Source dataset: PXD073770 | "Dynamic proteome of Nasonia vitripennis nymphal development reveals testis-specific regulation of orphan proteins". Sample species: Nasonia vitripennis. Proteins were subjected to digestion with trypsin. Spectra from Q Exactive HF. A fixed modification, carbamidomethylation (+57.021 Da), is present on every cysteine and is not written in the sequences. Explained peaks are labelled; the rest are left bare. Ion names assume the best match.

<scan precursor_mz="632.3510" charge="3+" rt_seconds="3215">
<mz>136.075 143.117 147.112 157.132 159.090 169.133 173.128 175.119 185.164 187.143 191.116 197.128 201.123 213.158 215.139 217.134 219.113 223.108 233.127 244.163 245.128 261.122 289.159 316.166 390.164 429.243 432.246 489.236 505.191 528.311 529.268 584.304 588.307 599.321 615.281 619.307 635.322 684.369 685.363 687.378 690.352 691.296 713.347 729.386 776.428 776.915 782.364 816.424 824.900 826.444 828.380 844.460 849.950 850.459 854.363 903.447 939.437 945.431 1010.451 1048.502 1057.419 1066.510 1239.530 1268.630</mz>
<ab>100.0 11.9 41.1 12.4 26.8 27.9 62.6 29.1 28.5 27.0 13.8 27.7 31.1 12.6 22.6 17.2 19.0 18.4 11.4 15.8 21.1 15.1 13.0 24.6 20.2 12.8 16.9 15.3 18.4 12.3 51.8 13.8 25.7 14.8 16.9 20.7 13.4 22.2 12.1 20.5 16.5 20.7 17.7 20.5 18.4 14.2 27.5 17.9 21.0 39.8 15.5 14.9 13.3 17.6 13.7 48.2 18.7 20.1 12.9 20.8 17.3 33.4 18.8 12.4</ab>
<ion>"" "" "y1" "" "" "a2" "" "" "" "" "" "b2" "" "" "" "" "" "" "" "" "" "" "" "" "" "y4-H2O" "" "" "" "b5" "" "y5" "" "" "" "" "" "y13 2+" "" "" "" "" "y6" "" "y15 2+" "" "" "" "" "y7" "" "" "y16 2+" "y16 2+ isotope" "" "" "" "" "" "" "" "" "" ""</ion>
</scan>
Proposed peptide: VPFAIVGANTVIEHDGKK
Estimated probability: 0.90
Molecular formula: C86H139N23O25; Calculated mass: 1894.0312 Da; Precursor error: -0.0 ppm; Intensity explained: 18%; Bonds covered: 7 of 17; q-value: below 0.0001